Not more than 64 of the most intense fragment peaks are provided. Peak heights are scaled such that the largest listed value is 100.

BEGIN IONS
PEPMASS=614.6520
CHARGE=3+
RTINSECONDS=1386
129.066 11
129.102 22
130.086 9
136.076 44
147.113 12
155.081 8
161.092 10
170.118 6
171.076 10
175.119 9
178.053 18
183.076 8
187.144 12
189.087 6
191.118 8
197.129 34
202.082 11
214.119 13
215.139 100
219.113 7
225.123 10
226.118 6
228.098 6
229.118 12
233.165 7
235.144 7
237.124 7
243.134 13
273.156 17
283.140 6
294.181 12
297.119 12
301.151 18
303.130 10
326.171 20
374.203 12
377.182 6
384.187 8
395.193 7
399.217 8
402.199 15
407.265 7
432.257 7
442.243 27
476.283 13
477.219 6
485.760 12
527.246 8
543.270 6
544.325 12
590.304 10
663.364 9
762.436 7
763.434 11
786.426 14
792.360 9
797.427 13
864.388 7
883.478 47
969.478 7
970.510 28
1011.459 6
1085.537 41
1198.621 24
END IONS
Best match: EITSGGVIDSPGNAHLFK (confidence 99%)
Modifications: none | Elemental formula: C81H128N22O27 | Monoisotopic mass: 1840.9319 Da | Share of listed intensity explained: 59% | Observed mass: 1840.934 Da
Peaks accounted for: {"y1-H2O": 129.102, "y1-NH3": 130.086, "y1": 147.113, "int PG": 155.081, "int TS-CO": 161.092, "int TS-H2O": 171.076, "int TS": 189.087, "int SGG": 202.082, "int GGV": 214.119, "a2": 215.139, "b2-H2O": 225.123, "int ID": 229.118, "b2": 243.134, "y2": 294.181, "int SGGV": 301.151, "int TSGG": 303.130, "b3-H2O": 326.171, "y3": 407.265, "y8++": 442.243, "int PGNAH": 477.219, "y9++": 485.760, "b6-H2O": 527.246, "y10++": 543.270, "y4": 544.325, "int PGNAHL": 590.304, "y7": 786.426, "y8": 883.478, "y9": 970.510, "y10": 1085.537, "y11": 1198.621}

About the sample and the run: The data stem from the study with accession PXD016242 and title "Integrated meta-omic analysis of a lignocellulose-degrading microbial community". Conditions of this sample: organism: SEM1b microbial consortium (Ruminiclostridium thermocellum, Coprothermobacter proteolyticus, Methanothermobacter thermautotrophicus and others); material: cells from culture; medium: spruce cellulose medium; time: 13 h. Digestion protease: trypsin. Mass spectrometer: Q Exactive. Fragmentation method: HCD.